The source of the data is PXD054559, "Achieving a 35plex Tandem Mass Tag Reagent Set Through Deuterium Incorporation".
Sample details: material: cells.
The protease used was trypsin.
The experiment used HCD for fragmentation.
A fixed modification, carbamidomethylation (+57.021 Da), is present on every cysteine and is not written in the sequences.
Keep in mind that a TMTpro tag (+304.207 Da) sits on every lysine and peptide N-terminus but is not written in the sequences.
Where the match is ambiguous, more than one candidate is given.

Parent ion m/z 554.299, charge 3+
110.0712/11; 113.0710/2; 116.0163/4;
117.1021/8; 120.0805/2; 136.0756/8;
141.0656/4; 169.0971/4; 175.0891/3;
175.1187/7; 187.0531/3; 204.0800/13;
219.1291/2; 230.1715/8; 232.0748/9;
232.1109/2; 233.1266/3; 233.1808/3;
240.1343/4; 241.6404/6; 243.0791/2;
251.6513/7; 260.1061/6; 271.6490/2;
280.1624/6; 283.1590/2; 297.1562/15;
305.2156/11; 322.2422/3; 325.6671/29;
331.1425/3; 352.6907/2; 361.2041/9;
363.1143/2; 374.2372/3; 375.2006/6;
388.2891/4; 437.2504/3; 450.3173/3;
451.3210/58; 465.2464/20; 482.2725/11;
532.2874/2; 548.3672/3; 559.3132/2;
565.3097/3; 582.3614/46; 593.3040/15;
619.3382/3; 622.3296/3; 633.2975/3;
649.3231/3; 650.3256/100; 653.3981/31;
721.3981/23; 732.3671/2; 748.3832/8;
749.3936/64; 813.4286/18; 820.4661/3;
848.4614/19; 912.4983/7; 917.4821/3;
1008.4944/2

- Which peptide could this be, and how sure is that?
  CQGVVCAMK (99%)

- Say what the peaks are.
  y1 (451.3210), y2 (582.3614), y3 (653.3981), y4 (813.4286), y5 (912.4983), b1 (465.2464), b2 (593.3040), b3 (650.3256), b4 (749.3936), b5 (848.4614), b6 (1008.4944), b3-NH3 (633.2975), b4-NH3 (732.3671), a1 (437.2504), a2 (565.3097), a3 (622.3296), a4 (721.3981), a5 (820.4661), CA-CO internal (204.0800), CA internal (232.0748), VC-CO internal (232.1109), VC internal (260.1061), VCA internal (331.1425), CAM internal (363.1143), intact tag (305.2156)

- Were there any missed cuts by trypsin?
  Zero missed sites.

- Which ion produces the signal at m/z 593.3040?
  At m/z 593.3040 the ion is b2, which denotes the first 2 residues (CQ), charge 1+.

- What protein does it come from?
  Cold shock domain-containing protein E1 (CSDE1, O75534), residues 186 to 194.